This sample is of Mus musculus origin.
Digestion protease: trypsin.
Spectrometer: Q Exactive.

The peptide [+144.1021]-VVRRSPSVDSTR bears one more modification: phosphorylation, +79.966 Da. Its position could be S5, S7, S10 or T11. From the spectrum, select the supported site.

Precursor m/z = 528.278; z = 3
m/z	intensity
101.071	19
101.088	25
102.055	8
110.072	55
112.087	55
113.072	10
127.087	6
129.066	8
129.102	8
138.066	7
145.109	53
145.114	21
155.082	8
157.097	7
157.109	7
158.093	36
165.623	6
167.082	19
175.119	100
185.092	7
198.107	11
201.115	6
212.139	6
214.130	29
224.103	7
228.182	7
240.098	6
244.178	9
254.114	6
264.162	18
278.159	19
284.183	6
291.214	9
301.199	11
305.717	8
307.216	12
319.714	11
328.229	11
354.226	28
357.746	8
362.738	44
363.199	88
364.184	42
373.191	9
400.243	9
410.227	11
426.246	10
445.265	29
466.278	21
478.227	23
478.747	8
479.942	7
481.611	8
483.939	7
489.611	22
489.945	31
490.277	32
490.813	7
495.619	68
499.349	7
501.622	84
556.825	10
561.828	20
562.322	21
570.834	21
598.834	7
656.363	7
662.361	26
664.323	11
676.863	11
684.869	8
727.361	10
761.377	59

When tested against y_6 at 664.323 and y_7 at 761.377, the placement at S5 holds and the placement at S7 does not. y_3 at 363.199, y_4 at 478.227 and y_7 at 761.377 will fit S5 but will not fit S10. There is a fit between y_3 at 363.199, y_4 at 478.227 and y_7 at 761.377 and S5, and none between y_3 at 363.199, y_4 at 478.227 and y_7 at 761.377 and T11. The peptide is [+144.1021]-VVRRS[+79.9663]PSVDSTR, with the modification on S5.

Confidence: firm, 99%
Ion assignments: y_1 = 175.119 | y_3 = 363.199 | y_4 = 478.227 | y_6 = 664.323 | y_7 = 761.377 | b_1 = 244.178 | b_3 = 499.349 | b_4²⁺ = 328.229 | y_1-H2O = 157.109 | y_1-NH3 = 158.093 | b_4-NH3²⁺ = 319.714 | b_5-H3PO4²⁺ = 362.738 | b_9-H3PO4²⁺ = 561.828 | precursor-H3PO4³⁺ = 495.619 | immonium R-NH3 = 112.087 | cleaved tag = 145.109